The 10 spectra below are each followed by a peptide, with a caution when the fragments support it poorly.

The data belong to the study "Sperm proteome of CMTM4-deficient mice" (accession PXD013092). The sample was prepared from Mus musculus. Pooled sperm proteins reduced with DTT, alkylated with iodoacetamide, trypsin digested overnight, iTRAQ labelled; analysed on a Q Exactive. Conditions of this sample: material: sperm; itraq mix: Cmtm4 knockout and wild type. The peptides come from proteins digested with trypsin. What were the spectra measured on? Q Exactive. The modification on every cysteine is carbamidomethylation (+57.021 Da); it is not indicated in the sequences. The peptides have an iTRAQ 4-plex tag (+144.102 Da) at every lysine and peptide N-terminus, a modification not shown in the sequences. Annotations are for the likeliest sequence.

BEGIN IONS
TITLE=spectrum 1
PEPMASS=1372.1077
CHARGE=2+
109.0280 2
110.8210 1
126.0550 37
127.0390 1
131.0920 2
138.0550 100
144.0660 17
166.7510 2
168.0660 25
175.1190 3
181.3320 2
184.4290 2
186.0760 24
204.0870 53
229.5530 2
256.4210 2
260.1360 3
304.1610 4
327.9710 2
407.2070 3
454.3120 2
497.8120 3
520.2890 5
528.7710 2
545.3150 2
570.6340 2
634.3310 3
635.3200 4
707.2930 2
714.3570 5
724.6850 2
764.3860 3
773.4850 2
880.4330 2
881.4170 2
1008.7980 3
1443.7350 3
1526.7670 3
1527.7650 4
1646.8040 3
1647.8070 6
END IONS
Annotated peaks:
138.0550 → ox HexNAc fragment
204.0870 → ox HexNAc
168.0660 → ox HexNAc-2H2O
186.0760 → ox HexNAc-H2O
144.0660 → ox HexNAc fragment
1647.8070 → Y1 M+1
520.2890 → b3
304.1610 → y2
407.2070 → b2
634.3310 → b4
175.1190 → y1
260.1360 → b1
1646.8040 → Y1
1443.7350 → Y0
880.4330 → b6-H2O
881.4170 → b6-NH3
Leading candidate: DFLN(HexNAc4Hex3)YTLEER with an M+1 precursor, 0.90

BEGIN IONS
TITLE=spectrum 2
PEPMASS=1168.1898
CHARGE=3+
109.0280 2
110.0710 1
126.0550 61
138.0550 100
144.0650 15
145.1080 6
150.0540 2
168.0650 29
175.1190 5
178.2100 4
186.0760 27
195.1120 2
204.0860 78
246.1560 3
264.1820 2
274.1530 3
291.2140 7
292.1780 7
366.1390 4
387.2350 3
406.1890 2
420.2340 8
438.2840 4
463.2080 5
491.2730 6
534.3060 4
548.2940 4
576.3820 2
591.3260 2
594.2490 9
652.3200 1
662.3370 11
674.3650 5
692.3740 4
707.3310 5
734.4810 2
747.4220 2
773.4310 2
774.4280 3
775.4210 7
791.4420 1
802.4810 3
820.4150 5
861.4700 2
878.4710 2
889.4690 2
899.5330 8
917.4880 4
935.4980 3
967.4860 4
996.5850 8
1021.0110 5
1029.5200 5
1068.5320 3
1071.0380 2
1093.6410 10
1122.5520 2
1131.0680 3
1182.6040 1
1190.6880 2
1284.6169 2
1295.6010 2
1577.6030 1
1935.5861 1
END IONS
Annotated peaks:
138.0550 → ox HexNAc fragment
204.0860 → ox HexNAc
168.0650 → ox HexNAc-2H2O
186.0760 → ox HexNAc-H2O
144.0650 → ox HexNAc fragment
662.3370 → b5
594.2490 → y5
420.2340 → b2
292.1780 → b1
775.4210 → b6
491.2730 → b3
145.1080 → intact tag
707.3310 → y6
463.2080 → y4
175.1190 → y1
1029.5200 → Y0²⁺
820.4150 → y7
366.1390 → ox HexHexNAc
548.2940 → b4
967.4860 → y8
1068.5320 → y9
246.1560 → y2
1131.0680 → Y1²⁺
264.1820 → a1
747.4220 → a6
861.4700 → a7
889.4690 → b7
406.1890 → y3
Leading candidate: FQAGNLNTTFLIMGCAR plus an N-glycan near 1445 Da; its composition is open, 0.90

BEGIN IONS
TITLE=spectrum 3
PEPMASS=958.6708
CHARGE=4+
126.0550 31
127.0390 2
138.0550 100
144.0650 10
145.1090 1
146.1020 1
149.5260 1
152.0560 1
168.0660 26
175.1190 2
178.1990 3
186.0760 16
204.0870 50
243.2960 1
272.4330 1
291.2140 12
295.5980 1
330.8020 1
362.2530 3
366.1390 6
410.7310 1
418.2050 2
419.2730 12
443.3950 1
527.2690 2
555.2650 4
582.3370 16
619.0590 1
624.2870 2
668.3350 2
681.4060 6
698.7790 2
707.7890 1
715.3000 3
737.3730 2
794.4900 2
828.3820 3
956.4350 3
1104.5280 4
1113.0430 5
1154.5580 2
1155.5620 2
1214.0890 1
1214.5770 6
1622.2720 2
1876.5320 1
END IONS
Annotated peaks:
138.0550 → ox HexNAc fragment
204.0870 → ox HexNAc
168.0660 → ox HexNAc-2H2O
186.0760 → ox HexNAc-H2O
582.3370 → y4
419.2730 → y3
291.2140 → y1
144.0650 → ox HexNAc fragment
366.1390 → ox HexHexNAc
1214.5770 → Y1²⁺
681.4060 → y5
1113.0430 → Y0²⁺
555.2650 → b4
362.2530 → y2
715.3000 → b5
956.4350 → b7
828.3820 → b6
418.2050 → b3
527.2690 → a4
794.4900 → y6
707.7890 → b11-NH3²⁺
145.1090 → intact tag
Leading candidate: DGTHCLQCNNSLVYGAK carrying about 1607 Da of N-glycan of unsettled composition, 0.90

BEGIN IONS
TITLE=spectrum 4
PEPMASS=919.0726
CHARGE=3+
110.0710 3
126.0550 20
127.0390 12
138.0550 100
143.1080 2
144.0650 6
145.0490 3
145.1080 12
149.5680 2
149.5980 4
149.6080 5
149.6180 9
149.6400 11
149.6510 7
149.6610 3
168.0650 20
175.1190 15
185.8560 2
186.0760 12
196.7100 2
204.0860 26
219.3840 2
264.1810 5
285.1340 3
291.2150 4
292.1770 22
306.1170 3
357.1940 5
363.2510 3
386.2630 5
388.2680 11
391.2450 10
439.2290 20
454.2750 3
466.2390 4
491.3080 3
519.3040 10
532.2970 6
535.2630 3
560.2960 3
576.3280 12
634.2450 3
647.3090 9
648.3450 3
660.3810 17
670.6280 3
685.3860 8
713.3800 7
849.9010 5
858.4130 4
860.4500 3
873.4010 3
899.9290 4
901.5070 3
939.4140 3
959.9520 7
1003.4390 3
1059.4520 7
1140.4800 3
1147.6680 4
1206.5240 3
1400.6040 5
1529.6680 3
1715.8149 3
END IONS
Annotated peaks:
138.0550 → ox HexNAc fragment
204.0860 → ox HexNAc
292.1770 → b1
168.0650 → ox HexNAc-2H2O
439.2290 → y3
175.1190 → y1
576.3280 → b4
186.0760 → ox HexNAc-H2O
145.1080 → intact tag
391.2450 → b2
519.3040 → b3
685.3860 → a5
713.3800 → b5
959.9520 → Y1²⁺
144.0650 → ox HexNAc fragment
264.1810 → a1
357.1940 → b5²⁺
858.4130 → Y0²⁺
110.0710 → immonium H
491.3080 → a3
860.4500 → b6
1003.4390 → y8
285.1340 → int HF
363.2510 → a2
1715.8149 → Y0
Leading candidate: FVQGHFSTNDTYR, glycosylated (about 1038 Da of glycan, composition uncertain), taking the precursor as the M+1 isotope peak, 0.90

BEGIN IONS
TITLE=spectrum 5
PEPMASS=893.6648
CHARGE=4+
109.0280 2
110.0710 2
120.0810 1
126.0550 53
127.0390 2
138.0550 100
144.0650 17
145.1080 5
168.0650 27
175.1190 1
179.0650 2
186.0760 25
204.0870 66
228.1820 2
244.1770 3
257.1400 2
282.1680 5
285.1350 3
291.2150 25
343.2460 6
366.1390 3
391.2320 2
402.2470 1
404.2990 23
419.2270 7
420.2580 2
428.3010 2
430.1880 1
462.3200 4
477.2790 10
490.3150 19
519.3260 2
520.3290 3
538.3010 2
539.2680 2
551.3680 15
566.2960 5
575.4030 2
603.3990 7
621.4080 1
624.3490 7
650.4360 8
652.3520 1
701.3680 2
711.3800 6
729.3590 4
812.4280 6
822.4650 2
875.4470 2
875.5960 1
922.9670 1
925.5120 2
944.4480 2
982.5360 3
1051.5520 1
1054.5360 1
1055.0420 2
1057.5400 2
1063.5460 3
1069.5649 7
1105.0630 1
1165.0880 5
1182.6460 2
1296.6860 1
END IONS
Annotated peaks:
138.0550 → ox HexNAc fragment
204.0870 → ox HexNAc
168.0650 → ox HexNAc-2H2O
291.2150 → y1
186.0760 → ox HexNAc-H2O
144.0650 → ox HexNAc fragment
477.2790 → y3
1069.5649 → y9
419.2270 → b2
624.3490 → y4
812.4280 → y6
711.3800 → y5
566.2960 → b3
282.1680 → b1
145.1080 → intact tag
1165.0880 → Y1²⁺
729.3590 → b4
982.5360 → y8
1063.5460 → Y0²⁺
285.1350 → int HF
366.1390 → ox HexHexNAc
944.4480 → b6
420.2580 → y2
1057.5400 → b7
110.0710 → immonium H
391.2320 → a2
701.3680 → a4
925.5120 → y7
1182.6460 → y10
538.3010 → a3
257.1400 → int HF-CO
1051.5520 → y9-H2O
922.9670 → y15²⁺
120.0810 → immonium F
1296.6860 → y11
402.2470 → y2-H2O
Leading candidate: HHFYTNISGLTSFGEK, glycosylated (about 1445 Da of glycan, composition uncertain), taking the precursor as the M+1 isotope peak, 0.90

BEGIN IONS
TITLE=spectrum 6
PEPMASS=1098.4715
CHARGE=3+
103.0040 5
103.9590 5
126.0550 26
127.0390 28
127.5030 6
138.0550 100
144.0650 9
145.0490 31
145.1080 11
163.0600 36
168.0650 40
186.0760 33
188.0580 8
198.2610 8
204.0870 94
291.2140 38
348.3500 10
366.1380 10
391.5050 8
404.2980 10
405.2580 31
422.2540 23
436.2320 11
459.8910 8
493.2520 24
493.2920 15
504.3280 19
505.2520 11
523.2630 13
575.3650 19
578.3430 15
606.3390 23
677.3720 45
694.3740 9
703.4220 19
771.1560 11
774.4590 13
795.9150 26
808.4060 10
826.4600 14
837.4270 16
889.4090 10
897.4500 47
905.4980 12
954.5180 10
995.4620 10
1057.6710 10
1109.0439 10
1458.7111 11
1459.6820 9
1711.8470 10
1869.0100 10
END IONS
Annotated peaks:
138.0550 → ox HexNAc fragment
204.0870 → ox HexNAc
897.4500 → Y1²⁺
168.0650 → ox HexNAc-2H2O
291.2140 → y1
186.0760 → ox HexNAc-H2O
405.2580 → y2
795.9150 → Y0²⁺
575.3650 → y4
703.4220 → y5
504.3280 → y3
523.2630 → b3
774.4590 → y6
905.4980 → y7
145.1080 → intact tag
505.2520 → b3-H2O
366.1380 → ox HexHexNAc
144.0650 → ox HexNAc fragment
Leading candidate: N(HexNAc2Hex8)YTYMAQAVNK, 0.90

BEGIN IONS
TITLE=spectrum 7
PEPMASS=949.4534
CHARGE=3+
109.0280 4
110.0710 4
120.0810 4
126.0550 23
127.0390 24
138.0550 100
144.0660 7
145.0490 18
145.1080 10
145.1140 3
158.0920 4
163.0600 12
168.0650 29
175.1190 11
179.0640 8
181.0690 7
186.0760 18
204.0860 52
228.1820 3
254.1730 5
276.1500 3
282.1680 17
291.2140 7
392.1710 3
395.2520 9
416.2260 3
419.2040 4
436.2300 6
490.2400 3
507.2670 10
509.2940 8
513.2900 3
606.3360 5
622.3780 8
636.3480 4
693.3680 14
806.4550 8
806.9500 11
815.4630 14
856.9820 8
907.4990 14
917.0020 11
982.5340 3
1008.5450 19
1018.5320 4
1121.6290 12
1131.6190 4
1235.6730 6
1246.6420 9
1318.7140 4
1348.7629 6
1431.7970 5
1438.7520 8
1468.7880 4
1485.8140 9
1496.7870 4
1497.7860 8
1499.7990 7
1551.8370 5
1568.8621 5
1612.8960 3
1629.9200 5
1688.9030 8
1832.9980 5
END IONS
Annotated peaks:
138.0550 → ox HexNAc fragment
204.0860 → ox HexNAc
168.0650 → ox HexNAc-2H2O
1008.5450 → y10
186.0760 → ox HexNAc-H2O
282.1680 → b1
907.4990 → y9
815.4630 → Y0²⁺
693.3680 → y7
1121.6290 → y11
175.1190 → y1
917.0020 → Y1²⁺
145.1080 → intact tag
507.2670 → y5
395.2520 → b2
622.3780 → b4
509.2940 → b3
806.4550 → y8
144.0660 → ox HexNAc fragment
1235.6730 → y12
436.2300 → y4
1348.7629 → y13
1629.9200 → Y0
1832.9980 → Y1
606.3360 → y6
254.1730 → a1
158.0920 → y1-NH3
419.2040 → y4-NH3
110.0710 → immonium H
120.0810 → immonium F
490.2400 → y5-NH3
Leading candidate: HIN(HexNAc2Hex5)LTTLSVAGGFR, 0.90

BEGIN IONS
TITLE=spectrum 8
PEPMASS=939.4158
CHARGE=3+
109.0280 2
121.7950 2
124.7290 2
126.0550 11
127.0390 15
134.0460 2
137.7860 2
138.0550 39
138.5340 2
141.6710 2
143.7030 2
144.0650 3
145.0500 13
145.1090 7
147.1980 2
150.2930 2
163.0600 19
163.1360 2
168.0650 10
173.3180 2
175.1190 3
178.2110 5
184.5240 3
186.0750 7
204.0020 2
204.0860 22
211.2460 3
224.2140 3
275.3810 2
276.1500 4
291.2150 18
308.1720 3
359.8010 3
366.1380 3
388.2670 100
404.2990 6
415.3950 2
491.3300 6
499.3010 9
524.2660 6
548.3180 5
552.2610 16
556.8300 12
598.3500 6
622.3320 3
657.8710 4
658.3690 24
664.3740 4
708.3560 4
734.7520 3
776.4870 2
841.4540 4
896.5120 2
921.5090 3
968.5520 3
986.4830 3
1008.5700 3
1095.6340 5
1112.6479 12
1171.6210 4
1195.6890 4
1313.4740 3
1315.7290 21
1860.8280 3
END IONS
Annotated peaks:
138.0550 → ox HexNAc fragment
658.3690 → Y1²⁺
204.0860 → ox HexNAc
1315.7290 → Y1
291.2150 → y1
556.8300 → Y0²⁺
1112.6479 → Y0
168.0650 → ox HexNAc-2H2O
145.1090 → intact tag
186.0750 → ox HexNAc-H2O
404.2990 → y2
491.3300 → y3
308.1720 → b1
622.3320 → b4
366.1380 → ox HexHexNAc
144.0650 → ox HexNAc fragment
Leading candidate: YSN(HexNAc2Hex8)LSLK with an M+1 precursor, 0.90

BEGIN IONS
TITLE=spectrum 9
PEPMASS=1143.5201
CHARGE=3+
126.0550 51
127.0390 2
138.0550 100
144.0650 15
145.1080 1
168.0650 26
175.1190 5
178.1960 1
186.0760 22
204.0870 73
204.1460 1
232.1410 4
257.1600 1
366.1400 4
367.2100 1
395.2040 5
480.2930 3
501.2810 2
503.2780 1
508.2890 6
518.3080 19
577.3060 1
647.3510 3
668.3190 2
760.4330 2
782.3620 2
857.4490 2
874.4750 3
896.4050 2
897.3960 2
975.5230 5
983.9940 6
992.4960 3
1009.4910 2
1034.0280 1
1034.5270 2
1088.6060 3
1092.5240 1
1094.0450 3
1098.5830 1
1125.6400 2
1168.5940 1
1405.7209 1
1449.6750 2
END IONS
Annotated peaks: none made
Leading candidate: unidentified

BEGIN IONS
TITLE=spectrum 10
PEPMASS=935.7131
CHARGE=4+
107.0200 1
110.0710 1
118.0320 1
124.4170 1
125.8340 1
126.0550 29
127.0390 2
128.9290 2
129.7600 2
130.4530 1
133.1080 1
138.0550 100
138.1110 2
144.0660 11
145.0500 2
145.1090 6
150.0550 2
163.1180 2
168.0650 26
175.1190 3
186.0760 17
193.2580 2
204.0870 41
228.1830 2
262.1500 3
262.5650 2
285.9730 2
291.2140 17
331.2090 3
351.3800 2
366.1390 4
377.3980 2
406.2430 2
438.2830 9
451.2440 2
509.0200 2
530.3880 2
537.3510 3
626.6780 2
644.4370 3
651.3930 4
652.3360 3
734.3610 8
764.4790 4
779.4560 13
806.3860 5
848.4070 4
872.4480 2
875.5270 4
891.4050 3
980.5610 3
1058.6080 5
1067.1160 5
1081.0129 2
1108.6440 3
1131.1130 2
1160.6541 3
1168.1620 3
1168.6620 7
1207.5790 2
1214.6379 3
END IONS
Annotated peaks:
138.0550 → ox HexNAc fragment
204.0870 → ox HexNAc
168.0650 → ox HexNAc-2H2O
186.0760 → ox HexNAc-H2O
291.2140 → y1
144.0660 → ox HexNAc fragment
438.2830 → y2
1168.6620 → Y1²⁺
145.1090 → intact tag
1067.1160 → Y0²⁺
366.1390 → ox HexHexNAc
651.3930 → y4
764.4790 → y5
980.5610 → y7
537.3510 → y3
644.4370 → b3
530.3880 → b2
110.0710 → immonium H
Leading candidate: IKNGTHTLTDINVFK carrying about 1607 Da of N-glycan of unsettled composition, 0.90